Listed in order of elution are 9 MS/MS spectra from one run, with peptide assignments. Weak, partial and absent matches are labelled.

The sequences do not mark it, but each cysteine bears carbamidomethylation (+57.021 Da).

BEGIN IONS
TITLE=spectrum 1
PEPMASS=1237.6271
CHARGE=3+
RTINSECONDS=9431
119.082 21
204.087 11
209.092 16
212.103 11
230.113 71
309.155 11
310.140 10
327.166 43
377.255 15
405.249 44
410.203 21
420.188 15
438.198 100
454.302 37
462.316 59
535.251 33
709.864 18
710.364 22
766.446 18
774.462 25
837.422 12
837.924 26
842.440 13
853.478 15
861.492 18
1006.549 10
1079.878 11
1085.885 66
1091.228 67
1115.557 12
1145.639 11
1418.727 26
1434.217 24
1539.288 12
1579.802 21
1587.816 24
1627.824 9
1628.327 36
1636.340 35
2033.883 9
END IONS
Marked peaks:
454.30 y4+
766.45 y7+ +PSQ
853.48 y8+ +S
1579.80 y32++
1628.33 y33++ +P
327.17 b3+ +QPT
209.09 b2-NH3+
309.16 b3-H2O+
310.14 b3-NH3+
438.20 b4-NH3+
535.25 b5-NH3+
842.44 b8-NH3+
212.10 ATG-H2O internal
230.11 ATG internal
405.25 PPPL internal
410.20 PSQP internal
Rank 1: QPTQPPPLPAAEAEKPESSVSSATGDGNLSPSQPPLK with an M+1 precursor (tentative)

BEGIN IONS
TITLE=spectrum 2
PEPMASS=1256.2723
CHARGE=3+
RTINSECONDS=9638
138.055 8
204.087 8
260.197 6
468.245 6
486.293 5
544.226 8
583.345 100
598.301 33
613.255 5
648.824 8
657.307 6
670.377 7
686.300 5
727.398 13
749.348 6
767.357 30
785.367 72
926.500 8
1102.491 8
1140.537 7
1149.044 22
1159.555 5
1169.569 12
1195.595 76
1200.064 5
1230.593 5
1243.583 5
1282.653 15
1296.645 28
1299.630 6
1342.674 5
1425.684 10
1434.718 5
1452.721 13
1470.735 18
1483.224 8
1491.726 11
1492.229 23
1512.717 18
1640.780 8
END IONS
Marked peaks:
260.20 y2+ +LK
486.29 y4+ +PE
583.35 y5+ +P
670.38 y6+ +S
727.40 y7+ +G
926.50 y9+ +AQ
1195.60 y12+ +PGD
598.30 y12++
1296.65 y13+ +T
648.82 y13++
1425.68 y14+ +E
1512.72 y15+ +S
1640.78 y16+ +Q
1149.04 y22++
1299.63 y25++ +IST
1491.73 y29++
686.30 b7+
785.37 b8+ +V
1169.57 b12+
1282.65 b13+ +I
1470.74 b15+ +ST
1140.54 y22-NH3++
1483.22 y29-NH3++
767.36 b8-H2O+
1452.72 b15-H2O+
468.25 PPSSV internal
544.23 PSTEE internal
657.31 PSTEEI internal
1492.23 y29++ isotope
Rank 1: TDTPPSSVPTSVISTPSTEEIQSETPGDAQGSPPELK (good)
Chemical formula: C159H256N40O65

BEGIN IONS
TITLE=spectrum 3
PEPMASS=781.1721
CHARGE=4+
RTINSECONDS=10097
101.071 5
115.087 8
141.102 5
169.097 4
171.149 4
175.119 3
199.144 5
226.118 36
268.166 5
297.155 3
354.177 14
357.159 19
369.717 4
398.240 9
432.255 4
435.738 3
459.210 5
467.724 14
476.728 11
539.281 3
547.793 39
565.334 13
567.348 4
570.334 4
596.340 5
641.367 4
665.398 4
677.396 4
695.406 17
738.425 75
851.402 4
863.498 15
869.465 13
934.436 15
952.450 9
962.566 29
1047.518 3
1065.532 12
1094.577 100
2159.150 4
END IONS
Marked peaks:
175.12 y1+ +R
570.33 y5+
641.37 y6+ +A
738.43 y7+ +P
369.72 y7++
869.47 y8+ +M
1094.58 y10+ +PQ
547.79 y10++
199.14 b2+ +VV
398.24 b4+ +AQ
695.41 b7+ +PSL
863.50 b9+ +PA
962.57 b10+ +V
539.28 y10-NH3++
677.40 b7-H2O+
171.15 a2+
141.10 PA-CO internal
169.10 PA internal
226.12 QP internal
268.17 PAV internal
297.16 AQP internal
354.18 PQQ internal
357.16 PQM internal
565.33 PSLPAV internal
101.07 imm(Q)
Rank 1: VVAQPSLPAVPQQSGGPAQTLPQMPAGPQIR with an M+1 precursor (good)
Chemical formula: C137H226N40O41S

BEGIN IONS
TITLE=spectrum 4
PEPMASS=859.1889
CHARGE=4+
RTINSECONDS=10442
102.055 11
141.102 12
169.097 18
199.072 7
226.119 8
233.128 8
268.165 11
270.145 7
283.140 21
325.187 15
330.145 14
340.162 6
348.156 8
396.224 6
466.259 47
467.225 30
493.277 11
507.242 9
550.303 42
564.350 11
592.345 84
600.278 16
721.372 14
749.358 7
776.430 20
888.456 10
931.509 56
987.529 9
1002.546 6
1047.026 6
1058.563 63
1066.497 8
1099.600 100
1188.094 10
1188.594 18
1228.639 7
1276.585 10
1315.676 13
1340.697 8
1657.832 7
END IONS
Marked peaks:
507.24 y5+
721.37 y7+ +TL
931.51 y9+ +PL
466.26 y9++
1002.55 y10+ +A
1099.60 y11+ +P
550.30 y11++
1228.64 y12+ +E
1315.68 y13+ +S
888.46 y17++
1047.03 y20++ +GPY
1188.09 y23++ +PGQ
268.17 b3+ +PVA
493.28 b5+ +PQ
592.35 b6+ +V
776.43 b8+ +PS
987.53 b11+ +PGG
1058.56 b12+ +A
1340.70 b15+ +PGQ
1657.83 b18+ +GPY
564.35 a6+
141.10 AP-CO internal
169.10 AP internal
226.12 PQ internal
283.14 PGQ internal
325.19 PQV internal
330.15 PYS-H2O internal
340.16 PGQG internal
348.16 PYS internal
396.22 VAPQ internal
467.23 PSPGGA internal
600.28 PGQGPY internal
102.06 imm(E)
1188.59 y23++ isotope
Rank 1: PVAPQVPSPGGAPGQGPYPYSLSEPAPLTLDTSGK with an M+1 precursor (good)
Chemical formula: C155H238N38O50

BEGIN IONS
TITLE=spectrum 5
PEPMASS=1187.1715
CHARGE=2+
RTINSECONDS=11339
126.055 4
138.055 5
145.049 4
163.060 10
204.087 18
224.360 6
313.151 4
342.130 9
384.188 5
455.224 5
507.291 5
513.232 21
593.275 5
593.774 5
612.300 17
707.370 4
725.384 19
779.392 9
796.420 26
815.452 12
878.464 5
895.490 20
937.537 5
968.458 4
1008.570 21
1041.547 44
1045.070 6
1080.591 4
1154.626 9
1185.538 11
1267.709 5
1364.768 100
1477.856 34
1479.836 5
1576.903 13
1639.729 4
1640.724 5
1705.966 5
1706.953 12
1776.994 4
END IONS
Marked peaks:
815.45 y7+
1041.55 y9+ +PE
1154.63 y10+ +L
1267.71 y11+ +I
1364.77 y12+ +P
1477.86 y13+ +L
1576.90 y14+ +V
1705.97 y15+ +E
1776.99 y16+ +A
1045.07 y19++ +PTN
1080.59 y20++ +A
796.42 b8+
895.49 b9+ +V
1008.57 b10+ +L
779.39 b8-NH3+
878.46 b9-NH3+
313.15 PTN internal
384.19 APTN internal
513.23 PTNAE internal
612.30 PTNAEV internal
Rank 1: VIAPTNAEVLPILPEPESLELK with an M+1 precursor (good)
Chemical formula: C109H182N24O34

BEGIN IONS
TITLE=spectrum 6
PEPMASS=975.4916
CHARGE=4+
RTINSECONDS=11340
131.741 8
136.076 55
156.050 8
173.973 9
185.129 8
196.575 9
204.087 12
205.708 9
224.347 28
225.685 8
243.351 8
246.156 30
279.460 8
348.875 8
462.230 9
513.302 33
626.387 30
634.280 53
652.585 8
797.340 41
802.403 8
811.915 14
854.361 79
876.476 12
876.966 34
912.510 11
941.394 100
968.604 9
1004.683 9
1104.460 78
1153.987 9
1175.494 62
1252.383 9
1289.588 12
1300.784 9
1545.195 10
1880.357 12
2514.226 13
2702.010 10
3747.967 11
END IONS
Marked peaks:
246.16 y2+ +AR
462.23 y4+ +TD
634.28 y6+ +GD
797.34 y7+ +Y
854.36 y8+ +G
941.39 y9+ +S
1104.46 y10+ +Y
1175.49 y11+ +A
185.13 b2+ +AL
513.30 b5+ +TQV
626.39 b6+ +L
912.51 b9+ +SQA
136.08 imm(Y)
Rank 1: ALTQVLSQANTGGVQSTLLLNNEGSLLAYSGYGDTDAR with an M+1 precursor (tentative); else ALTQVLSQANTGGVQSTLLLNN[Deamidated]EGSLLAYSGYGDTDAR (speculative); else ALTQVLSQANTGGVQSTLLLN[Deamidated]NEGSLLAYSGYGDTDAR (speculative); else ALTQVLSQANTGGVQ[Deamidated]STLLLNNEGSLLAYSGYGDTDAR (speculative)

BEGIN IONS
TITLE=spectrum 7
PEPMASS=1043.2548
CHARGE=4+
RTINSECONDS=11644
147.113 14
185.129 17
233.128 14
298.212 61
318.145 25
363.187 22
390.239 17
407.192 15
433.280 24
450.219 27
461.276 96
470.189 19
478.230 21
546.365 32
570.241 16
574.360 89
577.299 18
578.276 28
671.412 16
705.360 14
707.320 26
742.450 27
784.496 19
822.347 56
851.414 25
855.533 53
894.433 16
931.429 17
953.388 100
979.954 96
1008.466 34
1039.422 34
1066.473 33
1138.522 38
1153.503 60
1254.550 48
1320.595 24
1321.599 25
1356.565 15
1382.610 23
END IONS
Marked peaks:
147.11 y1+ +K
363.19 y3+ +SE
450.22 y4+ +S
578.28 y6+ +GA
707.32 y7+ +E
822.35 y8+ +D
953.39 y9+ +M
1066.47 y10+ +L
1153.50 y11+ +S
1254.55 y12+ +T
1382.61 y13+ +Q
931.43 y18++
979.95 y19++ +P
1008.47 y20++ +G
1138.52 y22++ +PY
185.13 b2+ +AL
298.21 b3+ +L
461.28 b4+ +Y
574.36 b5+ +L
671.41 b6+ +P
784.50 b7+ +I
855.53 b8+ +A
433.28 a4+
546.37 a5+
318.15 PYG internal
390.24 LLY internal
407.19 PPPD internal
470.19 PEEN internal
478.23 PPPDA internal
570.24 PEVED internal
577.30 PPPDAV internal
Rank 1: ALLYLPIAPEVEDPEENPYGPPPDAVQTSLMDEGASSEK with an M+1 precursor (good)
Chemical formula: C184H282N42O66S

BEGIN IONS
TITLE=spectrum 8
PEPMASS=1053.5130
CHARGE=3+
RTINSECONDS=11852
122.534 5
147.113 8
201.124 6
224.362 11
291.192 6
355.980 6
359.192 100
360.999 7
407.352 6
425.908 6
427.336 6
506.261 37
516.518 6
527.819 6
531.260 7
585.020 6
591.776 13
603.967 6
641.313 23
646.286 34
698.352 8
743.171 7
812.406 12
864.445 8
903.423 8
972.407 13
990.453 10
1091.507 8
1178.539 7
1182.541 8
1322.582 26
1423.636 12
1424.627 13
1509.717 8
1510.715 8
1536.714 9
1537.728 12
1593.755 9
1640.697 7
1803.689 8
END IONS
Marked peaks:
147.11 y1+ +K
359.19 y3+ +PD
506.26 y4+ +F
903.42 y7+ +YSF
990.45 y8+ +S
1091.51 y9+ +T
1178.54 y10+ +S
1322.58 y12+ +GS
1423.64 y13+ +T
1536.71 y14+ +L
531.26 b6+
646.29 b7+ +D
972.41 b10+ +PDN
1182.54 b12+ +PL
1509.72 b15+ +VLD
1424.63 y13+ isotope
1510.72 b15+ isotope
1537.73 y14+ isotope
Rank 1: GVGM[Oxidation]VADPDNPLVLDILTGSSTSYSFFPDK (firm)
Chemical formula: C141H216N32O48S

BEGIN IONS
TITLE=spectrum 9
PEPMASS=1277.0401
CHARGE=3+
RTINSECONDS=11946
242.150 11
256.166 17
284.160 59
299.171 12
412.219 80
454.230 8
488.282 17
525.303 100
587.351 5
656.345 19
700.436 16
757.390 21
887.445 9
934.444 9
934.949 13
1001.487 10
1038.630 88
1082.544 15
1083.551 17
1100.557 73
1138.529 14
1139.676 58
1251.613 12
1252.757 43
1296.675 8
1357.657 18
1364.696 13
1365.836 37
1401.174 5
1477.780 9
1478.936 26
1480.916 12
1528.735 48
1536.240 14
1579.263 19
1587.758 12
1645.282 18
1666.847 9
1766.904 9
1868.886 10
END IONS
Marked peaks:
488.28 y4+
587.35 y5+ +V
700.44 y6+ +L
1038.63 y9+ +PQI
1139.68 y10+ +T
1252.76 y11+ +L
1365.84 y12+ +I
1478.94 y13+ +I
887.45 b10+
1001.49 b11+ +N
1100.56 b12+ +V
1296.68 b14+ +PV
1666.85 b17+ +EQI
1082.54 b12-H2O+
242.15 QI internal
454.23 PVEQ internal
1083.55 b12-H2O+ isotope
Rank 1: VTGISGATAENVPVEQIVENNDIIILTPQILVNNLK (good)
Chemical formula: C169H286N44O56

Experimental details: This sample is of Homo sapiens origin. Sample conditions: material: cells; strain: 143B.TK- and its rho0 derivative (mixed); method: SILAC labelling, Q Exactive; silac mix: rho0 cells versus parental 143B.TK- cells. Proteins were proteolysed with trypsin. Fragmentation mode: HCD.